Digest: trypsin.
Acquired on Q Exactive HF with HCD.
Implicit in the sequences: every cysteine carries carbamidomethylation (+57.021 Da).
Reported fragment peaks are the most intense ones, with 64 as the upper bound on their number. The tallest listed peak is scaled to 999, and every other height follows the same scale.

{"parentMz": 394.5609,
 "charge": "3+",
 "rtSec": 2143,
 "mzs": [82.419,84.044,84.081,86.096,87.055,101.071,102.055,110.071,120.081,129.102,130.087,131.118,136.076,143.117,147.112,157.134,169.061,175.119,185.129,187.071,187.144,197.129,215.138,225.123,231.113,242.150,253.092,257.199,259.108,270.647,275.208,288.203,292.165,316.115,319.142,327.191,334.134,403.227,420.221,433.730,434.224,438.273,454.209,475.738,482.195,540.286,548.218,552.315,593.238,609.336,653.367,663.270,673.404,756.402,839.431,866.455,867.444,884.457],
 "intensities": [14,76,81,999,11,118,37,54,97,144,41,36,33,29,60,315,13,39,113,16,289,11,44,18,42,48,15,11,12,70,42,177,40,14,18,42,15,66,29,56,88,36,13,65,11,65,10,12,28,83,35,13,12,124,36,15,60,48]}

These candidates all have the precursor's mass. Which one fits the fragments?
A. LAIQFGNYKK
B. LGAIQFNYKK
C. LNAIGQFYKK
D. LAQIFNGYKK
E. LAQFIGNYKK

The answer is A. The counts of b and y ions that match are 8 for A, 5 for B, 3 for C, 6 for D and 6 for E.

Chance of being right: 99%
Fragment ions: 86.096 imm L/I, 157.134 a2, 129.102 y1-H2O, 756.402 y6, 101.071 imm Q, 185.129 b2, 120.081 imm F, 434.224 y7-NH3^2, 609.336 y5, 84.081 imm K-NH3, 84.044 imm Q-NH3, 867.444 y7-NH3, 147.112 y1, 884.457 y7, 242.150 int. IQ, 275.208 y2, 130.087 y1-NH3, 292.165 int. YK, 438.273 y3, 136.076 imm Y, 319.142 int. FGN, 552.315 y4, 87.055 imm N, 257.199 y2-H2O